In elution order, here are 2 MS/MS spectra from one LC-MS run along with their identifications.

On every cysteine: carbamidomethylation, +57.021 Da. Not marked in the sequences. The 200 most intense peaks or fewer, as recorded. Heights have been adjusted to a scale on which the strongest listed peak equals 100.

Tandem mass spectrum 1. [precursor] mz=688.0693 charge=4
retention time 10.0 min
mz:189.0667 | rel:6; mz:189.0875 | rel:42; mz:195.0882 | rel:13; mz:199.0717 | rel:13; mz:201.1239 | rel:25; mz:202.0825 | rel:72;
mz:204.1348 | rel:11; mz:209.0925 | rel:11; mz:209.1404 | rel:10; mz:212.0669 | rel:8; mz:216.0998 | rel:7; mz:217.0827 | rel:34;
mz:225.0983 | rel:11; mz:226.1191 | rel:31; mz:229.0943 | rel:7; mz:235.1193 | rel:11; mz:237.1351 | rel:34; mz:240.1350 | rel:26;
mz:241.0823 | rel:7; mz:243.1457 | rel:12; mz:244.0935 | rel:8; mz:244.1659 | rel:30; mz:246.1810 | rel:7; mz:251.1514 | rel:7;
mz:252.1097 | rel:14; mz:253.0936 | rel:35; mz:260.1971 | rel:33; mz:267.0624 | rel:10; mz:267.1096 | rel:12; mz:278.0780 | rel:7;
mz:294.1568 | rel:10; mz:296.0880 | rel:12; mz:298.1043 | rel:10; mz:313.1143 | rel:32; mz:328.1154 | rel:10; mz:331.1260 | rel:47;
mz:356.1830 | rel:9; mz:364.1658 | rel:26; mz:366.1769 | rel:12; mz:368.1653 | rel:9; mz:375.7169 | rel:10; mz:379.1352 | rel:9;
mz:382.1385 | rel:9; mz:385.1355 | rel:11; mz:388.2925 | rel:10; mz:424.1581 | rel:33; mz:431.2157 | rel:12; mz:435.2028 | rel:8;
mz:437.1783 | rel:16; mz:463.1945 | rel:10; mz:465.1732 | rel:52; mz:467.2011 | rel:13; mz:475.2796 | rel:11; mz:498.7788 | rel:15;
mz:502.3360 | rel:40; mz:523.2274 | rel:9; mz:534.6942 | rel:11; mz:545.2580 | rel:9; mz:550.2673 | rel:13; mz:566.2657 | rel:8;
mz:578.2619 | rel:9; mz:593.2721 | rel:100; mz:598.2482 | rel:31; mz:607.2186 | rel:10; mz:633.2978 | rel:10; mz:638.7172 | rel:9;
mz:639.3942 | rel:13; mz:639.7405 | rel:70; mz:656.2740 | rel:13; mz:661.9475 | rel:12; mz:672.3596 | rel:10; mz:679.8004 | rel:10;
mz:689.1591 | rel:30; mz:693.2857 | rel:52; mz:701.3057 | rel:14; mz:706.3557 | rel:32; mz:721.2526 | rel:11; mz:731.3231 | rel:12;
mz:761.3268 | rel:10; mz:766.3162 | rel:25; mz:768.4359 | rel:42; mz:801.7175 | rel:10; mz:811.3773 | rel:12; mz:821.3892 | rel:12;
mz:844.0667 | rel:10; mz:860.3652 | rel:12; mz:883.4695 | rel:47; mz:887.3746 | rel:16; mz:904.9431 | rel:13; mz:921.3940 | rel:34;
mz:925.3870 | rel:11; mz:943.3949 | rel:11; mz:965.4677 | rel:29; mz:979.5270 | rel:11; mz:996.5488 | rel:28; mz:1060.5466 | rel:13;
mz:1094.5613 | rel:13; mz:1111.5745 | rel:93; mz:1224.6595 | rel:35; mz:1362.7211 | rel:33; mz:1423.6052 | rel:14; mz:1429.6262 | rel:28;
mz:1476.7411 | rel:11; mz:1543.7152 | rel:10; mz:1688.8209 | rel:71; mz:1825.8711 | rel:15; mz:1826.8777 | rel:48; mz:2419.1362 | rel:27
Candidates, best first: {"NSEADNGHVHPDDHIDIDEHNKLK": "99%"}
Modified residues: none | Explained intensity: 40%
Fragment assignments:
b(2) 202.0825
y(2) 260.1971
int GHV 294.1568
b(3)-H2O 313.1143
int PDD 328.1154
b(3) 331.1260
int DHI 366.1769
y(6)-H2O(2+) 375.7169
int DEH 382.1385
b(4)-NH3 385.1355
y(3) 388.2925
int DNGH 424.1581
int GHVH 431.2157
int HPDD 465.1732
y(8)(2+) 498.7788
y(4) 502.3360
int PDDHI 578.2619
y(5) 639.3942
y(11)-H2O(2+) 672.3596
int PDDHID 693.2857
y(6) 768.4359
y(7) 883.4695
b(17)-NH3(2+) 925.3870
y(8)-NH3 979.5270
y(8) 996.5488
y(9) 1111.5745
y(10) 1224.6595
y(12) 1476.7411
y(14) 1688.8209
y(15) 1825.8711
y(21) 2419.1362

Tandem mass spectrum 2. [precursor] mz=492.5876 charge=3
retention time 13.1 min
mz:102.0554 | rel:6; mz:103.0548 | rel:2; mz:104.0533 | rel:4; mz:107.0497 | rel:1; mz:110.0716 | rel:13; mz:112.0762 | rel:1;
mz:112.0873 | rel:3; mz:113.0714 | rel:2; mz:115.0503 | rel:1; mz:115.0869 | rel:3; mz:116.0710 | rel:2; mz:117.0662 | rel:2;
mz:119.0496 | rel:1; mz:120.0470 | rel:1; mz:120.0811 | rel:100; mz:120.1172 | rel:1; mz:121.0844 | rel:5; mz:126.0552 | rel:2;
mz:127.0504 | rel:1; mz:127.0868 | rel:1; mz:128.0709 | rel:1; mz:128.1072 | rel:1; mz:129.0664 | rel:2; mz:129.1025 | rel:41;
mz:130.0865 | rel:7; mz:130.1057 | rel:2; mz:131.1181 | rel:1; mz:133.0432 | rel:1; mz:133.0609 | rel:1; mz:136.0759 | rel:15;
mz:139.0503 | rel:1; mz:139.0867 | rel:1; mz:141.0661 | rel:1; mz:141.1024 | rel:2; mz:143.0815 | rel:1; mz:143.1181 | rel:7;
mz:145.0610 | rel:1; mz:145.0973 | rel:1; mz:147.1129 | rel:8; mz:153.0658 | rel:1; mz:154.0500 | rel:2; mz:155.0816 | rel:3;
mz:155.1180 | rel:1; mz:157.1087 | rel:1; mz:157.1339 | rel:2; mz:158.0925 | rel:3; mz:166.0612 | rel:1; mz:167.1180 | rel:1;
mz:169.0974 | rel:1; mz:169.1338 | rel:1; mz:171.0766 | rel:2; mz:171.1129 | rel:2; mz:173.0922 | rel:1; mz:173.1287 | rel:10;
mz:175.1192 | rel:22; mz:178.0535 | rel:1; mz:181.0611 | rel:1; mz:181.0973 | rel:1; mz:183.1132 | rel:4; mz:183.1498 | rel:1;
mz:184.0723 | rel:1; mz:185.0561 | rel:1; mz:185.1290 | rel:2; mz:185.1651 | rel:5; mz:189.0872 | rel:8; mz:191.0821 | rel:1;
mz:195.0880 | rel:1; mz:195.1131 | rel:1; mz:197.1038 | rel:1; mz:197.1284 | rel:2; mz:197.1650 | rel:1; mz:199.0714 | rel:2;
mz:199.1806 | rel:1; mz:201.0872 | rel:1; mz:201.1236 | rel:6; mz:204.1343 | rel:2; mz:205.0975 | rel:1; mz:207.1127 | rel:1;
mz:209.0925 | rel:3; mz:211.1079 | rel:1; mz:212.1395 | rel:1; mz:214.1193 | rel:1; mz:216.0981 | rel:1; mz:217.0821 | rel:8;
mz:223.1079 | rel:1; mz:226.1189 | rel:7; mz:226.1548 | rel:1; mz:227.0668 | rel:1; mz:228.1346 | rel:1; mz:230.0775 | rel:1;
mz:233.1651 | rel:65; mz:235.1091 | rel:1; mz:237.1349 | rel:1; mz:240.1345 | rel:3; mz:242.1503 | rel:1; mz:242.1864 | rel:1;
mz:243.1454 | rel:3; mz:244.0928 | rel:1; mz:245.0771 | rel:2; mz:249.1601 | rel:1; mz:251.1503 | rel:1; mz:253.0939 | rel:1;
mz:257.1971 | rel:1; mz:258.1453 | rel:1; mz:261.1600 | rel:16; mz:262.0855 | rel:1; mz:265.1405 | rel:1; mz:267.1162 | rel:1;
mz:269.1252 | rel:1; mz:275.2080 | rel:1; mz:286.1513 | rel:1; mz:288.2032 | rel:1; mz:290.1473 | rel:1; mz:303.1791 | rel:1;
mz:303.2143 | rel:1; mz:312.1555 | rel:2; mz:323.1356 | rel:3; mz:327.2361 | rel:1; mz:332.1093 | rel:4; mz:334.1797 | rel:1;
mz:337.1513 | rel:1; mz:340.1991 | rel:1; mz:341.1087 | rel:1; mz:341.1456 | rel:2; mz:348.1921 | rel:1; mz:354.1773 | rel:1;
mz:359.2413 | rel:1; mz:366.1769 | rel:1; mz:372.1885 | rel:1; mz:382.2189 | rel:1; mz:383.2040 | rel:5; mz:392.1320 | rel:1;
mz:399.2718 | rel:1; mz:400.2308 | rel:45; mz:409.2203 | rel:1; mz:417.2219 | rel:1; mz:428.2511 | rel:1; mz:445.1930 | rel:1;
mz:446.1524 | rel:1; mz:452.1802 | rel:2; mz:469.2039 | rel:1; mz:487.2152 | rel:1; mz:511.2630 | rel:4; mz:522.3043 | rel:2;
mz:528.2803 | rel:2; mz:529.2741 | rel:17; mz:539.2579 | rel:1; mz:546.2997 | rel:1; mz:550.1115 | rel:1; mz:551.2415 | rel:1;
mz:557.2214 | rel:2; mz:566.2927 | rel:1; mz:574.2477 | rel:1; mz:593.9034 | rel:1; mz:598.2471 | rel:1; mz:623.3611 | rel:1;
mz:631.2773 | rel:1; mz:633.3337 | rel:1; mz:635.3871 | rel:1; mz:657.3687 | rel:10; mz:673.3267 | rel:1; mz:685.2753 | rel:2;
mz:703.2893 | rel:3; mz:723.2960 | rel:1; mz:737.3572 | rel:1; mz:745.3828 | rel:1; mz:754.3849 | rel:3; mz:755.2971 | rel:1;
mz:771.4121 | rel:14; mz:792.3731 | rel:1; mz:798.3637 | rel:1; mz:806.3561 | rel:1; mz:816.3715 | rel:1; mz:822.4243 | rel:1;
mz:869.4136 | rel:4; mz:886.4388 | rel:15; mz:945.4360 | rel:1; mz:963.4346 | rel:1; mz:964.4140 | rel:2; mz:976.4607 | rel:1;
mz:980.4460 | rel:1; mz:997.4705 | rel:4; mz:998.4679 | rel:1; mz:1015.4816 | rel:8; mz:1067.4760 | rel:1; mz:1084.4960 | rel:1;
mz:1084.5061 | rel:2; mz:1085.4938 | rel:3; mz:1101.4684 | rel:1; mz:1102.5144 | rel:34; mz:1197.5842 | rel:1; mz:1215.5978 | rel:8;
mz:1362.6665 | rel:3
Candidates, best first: {"LFISEDNKEPQR": "99%"}
Modified residues: none | Explained intensity: 66%
Fragment assignments:
imm. E 102.0554
imm. R-NH3 112.0873
imm. F 120.0811
imm. F iso1 121.0844
y(1)-H2O 157.1087
y(1)-NH3 158.0925
int IS-CO 173.1287
y(1) 175.1192
int IS-H2O 183.1132
int SE-CO 189.0872
int SE-H2O 199.0714
int IS 201.1236
int SE 217.0821
int PQ 226.1189
int ED-H2O 227.0668
int DN 230.0775
a(2) 233.1651
int KE-H2O 240.1345
int NK 243.1454
int ED 245.0771
int KE 258.1453
b(2) 261.1600
y(4)(2+) 265.1405
y(2)-NH3 286.1513
y(2) 303.1791
int SED 332.1093
int FIS 348.1921
int NKE-H2O 354.1773
int NKE 372.1885
y(3)-H2O 382.2189
y(3)-NH3 383.2040
y(3) 400.2308
int ISED 445.1930
int SEDN 446.1524
int EDNK 487.2152
y(4)-H2O 511.2630
y(4) 529.2741
y(5) 657.3687
y(11)-NH3(2+) 673.3267
y(6)-NH3 754.3849
y(6) 771.4121
y(7)-NH3 869.4136
y(7) 886.4388
y(8)-H2O 997.4705
y(8)-H2O iso1 998.4679
y(8) 1015.4816
y(9)-H2O 1084.5061
y(9)-NH3 1085.4938
y(9) 1102.5144
y(10)-H2O 1197.5842
y(10) 1215.5978
y(11) 1362.6665

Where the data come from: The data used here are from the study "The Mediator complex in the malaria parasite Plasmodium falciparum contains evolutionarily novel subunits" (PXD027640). The sample under study is from Plasmodium falciparum 3D7. Conditions of this sample: strain: 3D7; genotype: PfMed31 HA-tagged; treatment: bait: PfMed31-HA. The digesting enzyme was trypsin. The instrument was Q Exactive.